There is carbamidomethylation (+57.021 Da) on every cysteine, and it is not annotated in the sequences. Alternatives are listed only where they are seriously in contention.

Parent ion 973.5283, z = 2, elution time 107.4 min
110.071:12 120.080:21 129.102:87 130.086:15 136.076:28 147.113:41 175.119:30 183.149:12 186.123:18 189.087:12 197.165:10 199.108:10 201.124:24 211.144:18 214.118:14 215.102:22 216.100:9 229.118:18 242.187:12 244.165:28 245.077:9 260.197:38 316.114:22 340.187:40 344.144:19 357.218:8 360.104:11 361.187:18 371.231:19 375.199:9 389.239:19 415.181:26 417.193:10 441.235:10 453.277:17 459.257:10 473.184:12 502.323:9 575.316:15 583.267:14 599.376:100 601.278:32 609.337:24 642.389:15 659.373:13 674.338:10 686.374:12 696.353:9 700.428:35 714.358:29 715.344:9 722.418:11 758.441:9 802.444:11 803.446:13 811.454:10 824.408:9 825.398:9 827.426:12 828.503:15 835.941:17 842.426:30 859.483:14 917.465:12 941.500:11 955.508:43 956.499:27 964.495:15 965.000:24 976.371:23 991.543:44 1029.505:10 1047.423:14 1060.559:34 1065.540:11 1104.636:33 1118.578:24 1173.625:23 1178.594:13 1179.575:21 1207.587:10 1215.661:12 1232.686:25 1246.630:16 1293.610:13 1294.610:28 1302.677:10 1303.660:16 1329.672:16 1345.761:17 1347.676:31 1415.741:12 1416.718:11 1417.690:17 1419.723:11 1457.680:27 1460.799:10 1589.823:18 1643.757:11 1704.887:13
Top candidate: KLDEDLQLYQTPLELK [99%]
Modified residues: none
Theoretical neutral mass: 1945.0408 Da
Precursor error: +0.6 ppm
Bonds covered: 14 of 15
Protein: Nuclear pore complex protein Nup98-Nup96 (Nup98, Q6PFD9)
Protein positions: 1206-1221
Species: Mus musculus
Measured neutral mass: 1945.042 Da
Fragment matches:
129.10 → y1-H2O+
130.09 → y1-NH3+
136.08 → Y immonium
147.11 → y1+
183.15 → internal PL-CO
199.11 → internal TP
211.14 → internal PL
242.19 → b2+
245.08 → internal DE
260.20 → y2+
340.19 → b3-NH3+
357.22 → b3+
360.10 → internal DED
371.23 → y3-H2O+
389.24 → y3+
441.24 → internal TPLE
473.18 → internal LDED
502.32 → y4+
583.27 → b5-H2O+
599.38 → y5+
601.28 → b5+
674.34 → b11++
686.37 → a6+
696.35 → b6-H2O+
700.43 → y6+
714.36 → b6+
811.45 → y7-NH3+
824.41 → b7-H2O+
825.40 → b7-NH3+
842.43 → b7+
955.51 → b8+
991.54 → y8+
1104.64 → y9+
1118.58 → b9+
1215.66 → y10-NH3+
1232.69 → y10+
1246.63 → b10+
1329.67 → b11-H2O+
1345.76 → y11+
1347.68 → b11+
1460.80 → y12+
1589.82 → y13+
1704.89 → y14+
Further peaks fit a co-eluting peptide: DLQSSNQLSNHISSLFR (2+, m/z 973.49): y1+ 175.12, b2+ 229.12, y5+ 609.34, y6+ 722.42, y7+ 859.48, y9+ 1060.56, y12+ 1415.74

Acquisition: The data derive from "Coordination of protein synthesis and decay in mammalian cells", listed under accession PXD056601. The biological source of the sample is Mus musculus. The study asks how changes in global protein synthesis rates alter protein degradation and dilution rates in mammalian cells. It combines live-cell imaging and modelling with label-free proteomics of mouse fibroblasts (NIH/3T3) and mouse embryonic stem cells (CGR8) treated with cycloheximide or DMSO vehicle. Proteolytic enzyme: trypsin. Instrument: Orbitrap Exploris 480 (fragmentation by HCD).